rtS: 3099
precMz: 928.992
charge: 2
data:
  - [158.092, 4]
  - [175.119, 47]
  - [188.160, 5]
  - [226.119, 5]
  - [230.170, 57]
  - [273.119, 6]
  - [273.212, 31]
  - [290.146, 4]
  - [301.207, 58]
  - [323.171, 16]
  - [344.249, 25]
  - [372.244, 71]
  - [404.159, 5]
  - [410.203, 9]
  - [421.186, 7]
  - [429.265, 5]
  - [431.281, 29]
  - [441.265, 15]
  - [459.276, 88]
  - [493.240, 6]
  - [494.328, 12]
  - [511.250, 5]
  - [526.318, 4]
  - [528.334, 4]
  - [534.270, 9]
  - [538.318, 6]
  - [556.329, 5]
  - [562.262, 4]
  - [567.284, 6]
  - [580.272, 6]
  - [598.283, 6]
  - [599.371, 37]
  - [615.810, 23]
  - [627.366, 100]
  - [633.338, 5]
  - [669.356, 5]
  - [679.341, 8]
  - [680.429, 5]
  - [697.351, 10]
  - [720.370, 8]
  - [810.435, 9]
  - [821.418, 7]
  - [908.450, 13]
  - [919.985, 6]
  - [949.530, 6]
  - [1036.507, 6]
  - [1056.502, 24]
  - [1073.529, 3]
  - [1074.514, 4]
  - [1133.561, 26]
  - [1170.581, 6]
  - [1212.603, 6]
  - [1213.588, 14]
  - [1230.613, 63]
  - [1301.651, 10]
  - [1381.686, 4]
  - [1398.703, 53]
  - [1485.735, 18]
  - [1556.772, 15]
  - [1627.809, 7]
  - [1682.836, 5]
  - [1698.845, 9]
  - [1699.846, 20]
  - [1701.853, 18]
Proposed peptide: [TMT6plex]-AASPAPPQSTSVLMDR
Estimated confidence: 99%
Modified residues: a TMT 6/10/11-plex tag on the N-terminus; Monoisotopic mass: 1855.9665 Da; Backbone bonds with an ion: 15 of 15; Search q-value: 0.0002; Observed mass: 1855.969 Da; Residues the ladder does not order: none
Assigned peaks: 175.119: y1 | 290.146: y2 | 421.186: y3 | 534.270: y4 | 633.338: y5 | 720.370: y6 | 821.418: y7 | 908.450: y8 | 1036.507: y9 | 1133.561: y10 | 567.284: y10²⁺ | 1230.613: y11 | 615.810: y11²⁺ | 1301.651: y12 | 1398.703: y13 | 1485.735: y14 | 1556.772: y15 | 301.207: b1 | 372.244: b2 | 459.276: b3 | 556.329: b4 | 627.366: b5 | 949.530: b8 | 158.092: y1-NH3 | 273.119: y2-NH3 | 404.159: y3-NH3 | 1212.603: y11-H2O | 1213.588: y11-NH3 | 1381.686: y13-NH3 | 441.265: b3-H2O | 538.318: b4-H2O | 273.212: a1 | 344.249: a2 | 431.281: a3 | 528.334: a4 | 599.371: a5 | 919.985: prec-H2O²⁺ | 226.119: int PQ | 323.171: int PPQ | 410.203: int PPQS | 511.250: int PPQST | 598.283: int PPQSTS | 230.170: intact tag

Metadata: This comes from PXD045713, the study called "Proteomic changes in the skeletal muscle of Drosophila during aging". The biological source of the sample is Drosophila melanogaster. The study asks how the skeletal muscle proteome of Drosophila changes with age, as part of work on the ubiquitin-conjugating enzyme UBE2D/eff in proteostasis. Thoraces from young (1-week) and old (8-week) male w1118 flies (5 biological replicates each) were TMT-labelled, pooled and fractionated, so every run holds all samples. Sample details: run type: fraction series; strain: w1118; material: thorax (skeletal muscle), male; mixed conditions: age 1 week and 8 weeks; fraction: 12. The peptides come from proteins digested with trypsin. For these measurements the instrument was Orbitrap Fusion and fragmentation was done by HCD.